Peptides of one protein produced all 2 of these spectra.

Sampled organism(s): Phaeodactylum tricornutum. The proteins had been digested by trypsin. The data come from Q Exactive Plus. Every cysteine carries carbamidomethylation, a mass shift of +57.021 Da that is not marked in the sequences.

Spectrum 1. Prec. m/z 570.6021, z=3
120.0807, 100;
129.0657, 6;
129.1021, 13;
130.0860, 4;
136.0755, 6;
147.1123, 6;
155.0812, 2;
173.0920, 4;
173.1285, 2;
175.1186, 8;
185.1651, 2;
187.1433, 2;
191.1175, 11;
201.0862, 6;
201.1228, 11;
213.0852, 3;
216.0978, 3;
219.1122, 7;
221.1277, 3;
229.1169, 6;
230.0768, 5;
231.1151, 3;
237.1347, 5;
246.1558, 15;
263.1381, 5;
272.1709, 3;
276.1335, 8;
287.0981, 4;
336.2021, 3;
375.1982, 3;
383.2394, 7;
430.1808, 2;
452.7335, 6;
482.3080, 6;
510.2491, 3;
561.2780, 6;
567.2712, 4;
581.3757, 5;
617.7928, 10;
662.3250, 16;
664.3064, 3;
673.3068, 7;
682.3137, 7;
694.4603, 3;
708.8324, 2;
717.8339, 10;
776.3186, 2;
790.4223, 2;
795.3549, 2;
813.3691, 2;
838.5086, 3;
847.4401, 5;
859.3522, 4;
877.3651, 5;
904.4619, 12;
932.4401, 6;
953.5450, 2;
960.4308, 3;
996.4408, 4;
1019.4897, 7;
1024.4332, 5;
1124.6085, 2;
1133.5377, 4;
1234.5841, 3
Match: GAFAETNDGGKTWEAR
Conf.: confident, 99%
Peak assignments: imm. F at 120.0807 | b2 at 129.0657 | internal AE-CO at 173.0920 | y1 at 175.1186 | internal AF-CO at 191.1175 | internal AE at 201.0862 | internal TN at 216.0978 | internal AF at 219.1122 | internal ND at 230.0768 | y2 at 246.1558 | b3 at 276.1335 | internal NDG at 287.0981 | y3 at 375.1982 | y8(2+) at 452.7335 | y9(2+) at 510.2491 | y4 at 561.2780 | y10(2+) at 567.2712 | y11(2+) at 617.7928 | y5 at 662.3250 | y12(2+) at 682.3137 | y13-H2O(2+) at 708.8324 | y13(2+) at 717.8339 | y6 at 790.4223 | y7 at 847.4401 | y8 at 904.4619 | y9 at 1019.4897 | y10 at 1133.5377 | y11 at 1234.5841
Another precursor seems to contribute: VENDGAGNDGSLVVHVK [z=3] - y1 at 147.1123 | b2 at 229.1169 | y3 at 383.2394 | y4 at 482.3080 | y5 at 581.3757 | y6 at 694.4603 | y8 at 838.5086 | y9 at 953.5450 | y11 at 1124.6085

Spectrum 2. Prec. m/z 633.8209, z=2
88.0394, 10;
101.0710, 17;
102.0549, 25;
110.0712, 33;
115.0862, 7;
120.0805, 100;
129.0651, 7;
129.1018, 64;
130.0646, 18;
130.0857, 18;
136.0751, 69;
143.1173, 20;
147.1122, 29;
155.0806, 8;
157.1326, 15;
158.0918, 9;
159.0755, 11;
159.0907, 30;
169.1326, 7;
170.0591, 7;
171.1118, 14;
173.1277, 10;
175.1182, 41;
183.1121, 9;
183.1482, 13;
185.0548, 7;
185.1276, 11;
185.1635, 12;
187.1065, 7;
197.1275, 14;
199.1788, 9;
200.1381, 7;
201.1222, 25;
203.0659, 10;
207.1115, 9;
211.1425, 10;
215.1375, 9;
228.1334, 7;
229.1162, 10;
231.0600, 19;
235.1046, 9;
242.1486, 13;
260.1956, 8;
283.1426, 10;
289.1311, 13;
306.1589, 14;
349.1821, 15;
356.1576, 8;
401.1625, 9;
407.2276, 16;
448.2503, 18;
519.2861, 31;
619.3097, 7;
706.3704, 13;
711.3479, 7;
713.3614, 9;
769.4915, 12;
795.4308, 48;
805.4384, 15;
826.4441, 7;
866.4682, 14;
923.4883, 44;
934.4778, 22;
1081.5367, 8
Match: DDLGAYLAVSSR
Conf.: confident, 99%
Peak assignments: a1 at 88.0394 | imm. Y at 136.0751 | y1-NH3 at 158.0918 | y1 at 175.1182 | a2 at 203.0659 | b2 at 231.0600 | internal LGA at 242.1486 | y3 at 349.1821 | b4 at 401.1625 | y4 at 448.2503 | y5 at 519.2861 | y7 at 795.4308 | y8 at 866.4682 | y9 at 923.4883

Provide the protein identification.
Photosynthesis system II assembly factor Ycf48/Hcf136-like domain-containing protein (PTTT1_LOCUS40653, A0A8J9SFF9).

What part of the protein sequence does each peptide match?
GAFAETNDGGKTWEAR (113-128), DDLGAYLAVSSR (251-262).

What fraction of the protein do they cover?
28 of 408 residues; coverage 7%.